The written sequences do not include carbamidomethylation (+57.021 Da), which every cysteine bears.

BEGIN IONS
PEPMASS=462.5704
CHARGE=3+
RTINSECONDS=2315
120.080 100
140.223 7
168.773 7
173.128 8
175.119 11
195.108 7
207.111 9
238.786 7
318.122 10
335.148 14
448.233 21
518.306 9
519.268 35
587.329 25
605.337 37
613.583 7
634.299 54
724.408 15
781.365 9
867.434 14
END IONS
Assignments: y1 +R = 175.119, y2 +C = 335.148, y3 +I = 448.233, y4 +A = 519.268, y5 +D = 634.299, y6 +F = 781.365, b4 = 518.306, b5 +S = 605.337, b7 +FD = 867.434, y2-17 = 318.122, b5-18 = 587.329, immonium F = 120.080
Suggested sequence: RIFTSFDAICR (confidence 0.99)
Calculated mass: 1384.6922 Da; Precursor error: -2.0 ppm; Backbone bonds with an ion: 7 of 10; Protein: Lipoprotein (C01G6.3, Q17572); Precursor neutral mass: 1384.689 Da; Order not shown by the fragments: R1-T4

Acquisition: Source organism: Caenorhabditis elegans. Experimental condition: material: embryos; treatment: heat stress (26 °C); extract: GFP-Trap immunoprecipitation. Digestion protease: trypsin. MS/MS on Orbitrap Exploris 480, fragmentation by HCD.